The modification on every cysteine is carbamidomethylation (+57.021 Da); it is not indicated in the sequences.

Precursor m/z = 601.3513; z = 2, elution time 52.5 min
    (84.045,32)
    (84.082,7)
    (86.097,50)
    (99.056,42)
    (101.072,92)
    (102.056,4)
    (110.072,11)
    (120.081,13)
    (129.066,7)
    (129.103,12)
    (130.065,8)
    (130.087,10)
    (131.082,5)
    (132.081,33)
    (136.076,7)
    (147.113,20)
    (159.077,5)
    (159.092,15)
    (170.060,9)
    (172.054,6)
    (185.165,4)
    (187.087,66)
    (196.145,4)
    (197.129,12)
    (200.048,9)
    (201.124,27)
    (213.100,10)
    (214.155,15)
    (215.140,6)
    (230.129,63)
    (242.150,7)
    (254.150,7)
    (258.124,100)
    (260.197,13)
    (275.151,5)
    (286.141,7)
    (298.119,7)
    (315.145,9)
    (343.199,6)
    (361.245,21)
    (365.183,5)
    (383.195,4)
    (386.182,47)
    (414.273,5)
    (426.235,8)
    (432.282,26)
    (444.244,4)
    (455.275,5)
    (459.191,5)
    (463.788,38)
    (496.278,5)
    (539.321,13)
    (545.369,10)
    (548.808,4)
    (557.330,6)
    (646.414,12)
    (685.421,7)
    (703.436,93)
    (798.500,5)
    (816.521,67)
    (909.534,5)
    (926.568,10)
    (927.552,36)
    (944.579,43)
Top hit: AWQIGTIATLK
Probability correct: 99%
PTMs: none
Monoisotopic mass: 1200.6867 Da
Mass error: +1.2 ppm
Matched intensity: 71%
Bonds covered: 9 of 10
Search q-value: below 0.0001
Protein: Phosphoribosylformylglycinamidine cyclo-ligase (purM, Q7N3F7)
Location: 327-337
Protein's organism: Photorhabdus laumondii
Observed mass: 1200.688 Da
Order not fixed by the main ion series: A1-W2
Assigned peaks:
    (84.045,32) imm(Q-NH3)
    (84.082,7) imm(K-NH3)
    (86.097,50) imm(L/I)
    (99.056,42) ?
    (101.072,92) imm(Q)
    (102.056,4) ?
    (110.072,11) ?
    (120.081,13) ?
    (129.066,7) ?
    (129.103,12) y1-H2O
    (130.065,8) ?
    (130.087,10) y1-NH3
    (131.082,5) internal GT-CO
    (132.081,33) ?
    (136.076,7) ?
    (147.113,20) y1
    (159.077,5) internal GT
    (159.092,15) imm(W)
    (170.060,9) ?
    (172.054,6) ?
    (185.165,4) ?
    (187.087,66) ?
    (196.145,4) ?
    (197.129,12) internal TI-H2O
    (200.048,9) ?
    (201.124,27) ?
    (213.100,10) ?
    (214.155,15) internal QI-CO
    (215.140,6) internal TI
    (230.129,63) a2
    (242.150,7) internal QI
    (254.150,7) ?
    (258.124,100) b2
    (260.197,13) y2
    (275.151,5) ?
    (286.141,7) ?
    (298.119,7) ?
    (315.145,9) internal WQ
    (343.199,6) internal GTIA
    (361.245,21) y3
    (365.183,5) ?
    (383.195,4) ?
    (386.182,47) b3
    (414.273,5) y4-H2O
    (426.235,8) ?
    (432.282,26) y4
    (444.244,4) ?
    (455.275,5) ?
    (459.191,5) ?
    (463.788,38) y9-H2O^2
    (496.278,5) ?
    (539.321,13) ?
    (545.369,10) y5
    (548.808,4) ?
    (557.330,6) ?
    (646.414,12) y6
    (685.421,7) y7-H2O
    (703.436,93) y7
    (798.500,5) ?
    (816.521,67) y8
    (909.534,5) ?
    (926.568,10) y9-H2O
    (927.552,36) y9-NH3
    (944.579,43) y9

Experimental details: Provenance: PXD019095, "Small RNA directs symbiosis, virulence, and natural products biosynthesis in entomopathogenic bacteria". The sample material stems from Photorhabdus laumondii. The protease used was trypsin. Recorded on Q Exactive.